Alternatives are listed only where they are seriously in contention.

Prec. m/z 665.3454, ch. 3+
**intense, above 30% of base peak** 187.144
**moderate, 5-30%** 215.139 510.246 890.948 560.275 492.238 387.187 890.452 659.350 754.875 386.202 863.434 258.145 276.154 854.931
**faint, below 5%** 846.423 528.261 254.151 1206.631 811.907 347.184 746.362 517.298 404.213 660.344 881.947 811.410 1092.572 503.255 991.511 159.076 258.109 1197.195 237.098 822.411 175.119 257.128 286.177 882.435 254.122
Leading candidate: TLASLNSTNTKNTMIQEK - secure
PTMs: none
Formula: C82H144N24O31S
Theoretical neutral mass: 1993.0150 Da
Precursor error: -0.3 ppm
Share of listed intensity explained: 77%
Bonds covered: 11 of 17
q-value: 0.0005
Neutral mass: 1993.014 Da
Ions assigned: int AS (159.076), a2 (187.144), b2 (215.139), int QE (258.109), y2-H2O (258.145), y2 (276.154), b3 (286.177), y3-H2O (386.202), y3-NH3 (387.187), y3 (404.213), y4 (517.298), prec-H2O^3 (659.350), y13-NH3^2 (746.362), y13^2 (754.875), y14^2 (811.410), y14^2 iso1 (811.907), y15-NH3^2 (846.423), y15^2 (854.931), y7 (863.434), y16-NH3^2 (881.947), y16^2 (890.452), y16^2 iso1 (890.948), y8 (991.511), y9 (1092.572), y10 (1206.631)

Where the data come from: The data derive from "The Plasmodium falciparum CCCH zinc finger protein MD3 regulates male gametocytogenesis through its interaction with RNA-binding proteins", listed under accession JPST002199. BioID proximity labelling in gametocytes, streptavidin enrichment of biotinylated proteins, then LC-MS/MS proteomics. Conditions of this sample: organism: Plasmodium falciparum. Protein digestion was performed with trypsin. Spectra were acquired by HCD fragmentation.